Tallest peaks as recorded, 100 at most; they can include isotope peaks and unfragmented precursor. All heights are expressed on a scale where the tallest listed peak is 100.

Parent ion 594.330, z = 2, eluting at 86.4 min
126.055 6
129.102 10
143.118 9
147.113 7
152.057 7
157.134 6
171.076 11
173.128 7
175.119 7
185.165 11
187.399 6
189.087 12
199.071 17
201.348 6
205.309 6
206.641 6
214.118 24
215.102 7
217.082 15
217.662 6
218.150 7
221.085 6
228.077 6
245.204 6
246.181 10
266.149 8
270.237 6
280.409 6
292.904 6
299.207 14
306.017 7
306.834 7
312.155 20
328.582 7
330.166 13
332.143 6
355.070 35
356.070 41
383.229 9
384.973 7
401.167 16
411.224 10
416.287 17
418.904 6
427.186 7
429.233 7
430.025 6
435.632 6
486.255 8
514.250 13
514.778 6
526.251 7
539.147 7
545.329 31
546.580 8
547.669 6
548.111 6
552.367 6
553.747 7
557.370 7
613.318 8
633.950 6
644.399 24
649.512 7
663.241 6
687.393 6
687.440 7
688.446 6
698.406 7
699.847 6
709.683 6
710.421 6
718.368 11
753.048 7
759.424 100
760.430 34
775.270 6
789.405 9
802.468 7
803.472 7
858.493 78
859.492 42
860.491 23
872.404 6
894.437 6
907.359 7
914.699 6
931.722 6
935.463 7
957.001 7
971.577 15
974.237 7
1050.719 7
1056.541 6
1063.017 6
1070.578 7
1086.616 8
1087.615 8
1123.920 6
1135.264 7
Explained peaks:
147.113,y1+ +K
246.181,y2+ +V
416.287,y4+ +GI
545.329,y5+ +E
644.399,y6+ +V
759.424,y7+ +D
858.493,y8+ +V
971.577,y9+ +I
217.082,b2+ +ES
330.166,b3+ +I
429.233,b4+ +V
129.102,y1-H2O+
199.071,b2-H2O+
312.155,b3-H2O+
411.224,b4-H2O+
526.251,b5-H2O+
189.087,a2+
401.167,int DVEG
760.430,y7+ isotope
859.492,y8+ isotope
860.491,y8+ 2nd isotope
Proposed peptides:
* ESIVDVEGIVK	high, 99%
PTMs: none
Formula: C52H90N12O19
Bond coverage: 8 of 10
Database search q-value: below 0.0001
Protein's organism: Chlamydomonas reinhardtii
Observed mass: 1186.645 Da

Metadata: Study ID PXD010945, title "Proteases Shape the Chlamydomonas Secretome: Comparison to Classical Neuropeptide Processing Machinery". Species of origin: Chlamydomonas reinhardtii. Sample conditions: material: soluble secretome of mating gametes; extract: SDS-PAGE gel slice, tryptic digest. The digestion used trypsin. The mass spectrometer used for acquisition was Orbitrap Fusion.